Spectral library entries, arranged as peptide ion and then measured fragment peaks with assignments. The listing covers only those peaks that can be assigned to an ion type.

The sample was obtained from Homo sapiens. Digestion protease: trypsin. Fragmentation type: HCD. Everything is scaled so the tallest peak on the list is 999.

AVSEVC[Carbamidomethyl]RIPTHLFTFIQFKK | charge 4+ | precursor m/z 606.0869
101.072=19 (imm(Q))
110.072=224 (imm(H))
120.081=223 (imm(F))
129.103=290 (y1-H2O)
130.087=37 (y1-NH3)
143.119=999 (a2)
147.113=72 (y1)
171.113=261 (b2)
189.087=69 (int(SE-CO))
217.082=65 (int(SE))
242.149=35 (int(IQ))
275.209=57 (y2)
276.172=52 (int(FK))
422.278=52 (y3)
533.315=21 (y4-NH3)
550.337=51 (y4)
654.883=32 (y10^2+)
679.046=53 (y16^3+)
751.076=608 (y18^3+)
797.414=19 (b14-H2O^2+)
810.487=48 (y6)
911.535=122 (y7)
915.475=90 (b8)
1018.077=37 (y16^2+)
1058.608=220 (y8)
1171.692=106 (y9)
Probability correct: 99%

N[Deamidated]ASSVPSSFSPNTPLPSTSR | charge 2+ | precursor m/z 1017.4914
159.076=50 (a2)
185.091=13 (int(PS))
187.071=104 (b2)
254.112=28 (int(PSS-H2O))
256.092=35 (b3-H2O)
262.150=24 (y2)
272.122=22 (int(PSS))
274.102=92 (b3)
286.139=21 (int(PST))
343.123=388 (b4-H2O)
361.134=82 (b4)
363.196=32 (y3)
419.190=28 (int(PSSF))
432.207=63 (a5)
442.192=407 (b5-H2O)
460.203=79 (b5)
506.222=99 (int(PSSFS))
535.282=21 (y10^2+)
547.283=340 (y5)
660.362=12 (y6)
757.417=298 (y7)
778.884=94 (y15-H2O^2+)
787.891=675 (y15^2+)
837.423=57 (y16^2+)
858.467=68 (y8)
860.374=29 (b9-H2O)
947.406=24 (b10-H2O)
972.501=13 (y9)
1069.560=513 (y10)
1156.592=270 (y11)
1303.664=101 (y12)
1390.690=65 (y13)
1477.721=53 (y14)
1556.762=36 (y15-H2O)
1557.752=54 (y15-NH3)
1574.775=999 (y15)
Probability correct: 99%

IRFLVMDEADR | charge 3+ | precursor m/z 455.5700
102.055=93 (imm(E))
104.053=450 (imm(M))
112.087=37 (imm(R-NH3))
120.081=134 (imm(F))
158.092=82 (y1-NH3)
175.118=463 (y1)
217.081=68 (int(DE-CO))
219.079=29 (int(MD-CO))
245.076=107 (int(DE))
247.074=83 (int(MD))
253.165=156 (b2-NH3)
270.191=148 (b2)
273.118=84 (y2-NH3)
290.145=99 (y2)
344.154=43 (y3-NH3)
361.182=424 (y3)
389.264=87 (a3)
400.233=55 (b3-NH3)
417.259=214 (b3)
472.213=132 (y4-H2O)
490.224=541 (y4)
502.348=364 (a4)
513.316=27 (b4-NH3)
530.343=809 (b4)
587.239=64 (y5-H2O)
588.224=41 (y5-NH3)
601.416=605 (a5)
605.251=999 (y5)
629.411=924 (b5)
718.279=57 (y6-H2O)
732.454=60 (a6)
736.291=476 (y6)
760.453=64 (b6)
835.358=29 (y7)
875.478=103 (b7)
Probability correct: 99%

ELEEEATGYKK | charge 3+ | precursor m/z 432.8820
129.102=378 (y1-H2O)
130.086=49 (y1-NH3)
136.075=65 (imm(Y))
147.112=184 (y1)
215.138=321 (a2)
225.123=286 (b2-H2O)
248.150=37 (y4^2+)
275.207=171 (y2)
298.673=63 (y5^2+)
334.192=90 (y6^2+)
354.166=64 (b3-H2O)
389.706=351 (y7-H2O^2+)
389.865=48 (y10^3+)
398.713=82 (y7^2+)
438.270=52 (y3)
454.228=593 (y8-H2O^2+)
463.237=148 (y8^2+)
495.289=398 (y4)
518.749=999 (y9-H2O^2+)
527.756=66 (y9^2+)
596.336=532 (y5)
667.373=380 (y6)
796.421=223 (y7)
Probability correct: 99%

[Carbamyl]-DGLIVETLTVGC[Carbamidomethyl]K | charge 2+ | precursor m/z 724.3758
102.055=24 (imm(E))
129.102=54 (y1-H2O)
130.086=42 (y1-NH3)
147.113=93 (y1)
157.098=21 (int(VG))
159.041=20 (b1)
185.165=43 (int(IV-CO))
201.123=44 (int(TV))
213.160=40 (int(IV))
215.139=16 (int(TL))
216.061=308 (b2)
301.150=326 (a3)
307.144=69 (y2)
311.138=81 (b3-H2O)
329.145=999 (b3)
364.164=213 (y3)
414.236=17 (a4)
424.218=17 (b4-H2O)
442.230=466 (b4)
463.234=108 (y4)
541.300=108 (b5)
564.279=186 (y5)
670.337=43 (b6)
677.372=86 (y6)
753.376=17 (b7-H2O)
778.412=188 (y7)
866.456=44 (b8-H2O)
889.435=52 (y8-H2O)
907.455=369 (y8)
1006.522=702 (y9)
1119.608=273 (y10)
Probability correct: 99%